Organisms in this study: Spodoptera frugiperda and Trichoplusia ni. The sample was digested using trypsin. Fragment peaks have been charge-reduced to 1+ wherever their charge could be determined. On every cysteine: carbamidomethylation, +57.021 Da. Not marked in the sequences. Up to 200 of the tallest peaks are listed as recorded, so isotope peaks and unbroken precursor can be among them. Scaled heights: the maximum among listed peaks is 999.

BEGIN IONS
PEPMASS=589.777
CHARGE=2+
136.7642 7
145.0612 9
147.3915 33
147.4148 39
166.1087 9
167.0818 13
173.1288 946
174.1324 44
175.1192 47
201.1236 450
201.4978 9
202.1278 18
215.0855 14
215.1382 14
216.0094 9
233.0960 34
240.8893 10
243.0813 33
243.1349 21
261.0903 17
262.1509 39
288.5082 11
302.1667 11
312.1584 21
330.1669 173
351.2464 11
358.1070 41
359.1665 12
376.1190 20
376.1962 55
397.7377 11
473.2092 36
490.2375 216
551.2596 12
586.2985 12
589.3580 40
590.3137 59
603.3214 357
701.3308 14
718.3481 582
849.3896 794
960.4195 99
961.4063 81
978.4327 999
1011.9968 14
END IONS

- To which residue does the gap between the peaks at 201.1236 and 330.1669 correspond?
  The gap equals 129.0433 and corresponds to glutamate (E), which has a residue mass of 129.0426.

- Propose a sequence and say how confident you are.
  SLEMDLNNSR
Probability: 0.99

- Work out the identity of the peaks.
  y1 175.1192; y2 262.1509; y3 376.1962; y4 490.2375; y5 603.3214; y5(2+) 302.1667; y6 718.3481; y7 849.3896; y8 978.4327; b2 201.1236; b3 330.1669; y3-NH3 359.1665; y4-NH3 473.2092; y5-NH3 586.2985; y8-H2O 960.4195; y8-NH3 961.4063; b3-H2O 312.1584; a2 173.1288; internal LE-CO 215.1382; internal EM-CO 233.0960; internal EM-H2O 243.0813; internal LE 243.1349; internal EM 261.0903; internal EMD-H2O 358.1070; internal EMD 376.1190; a2 isotope 174.1324; b2 isotope 202.1278

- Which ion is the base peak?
  m/z 978.4327 is y8: the last 8 residues (EMDLNNSR), charge 1+.

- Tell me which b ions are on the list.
  b2 and b3.

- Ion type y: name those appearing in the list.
  y1, y2, y3, y4, y5, y6, y7 and y8.

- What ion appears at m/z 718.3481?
  The identity of the m/z 718.3481 peak is y6: the last 6 residues (DLNNSR), charge 1+.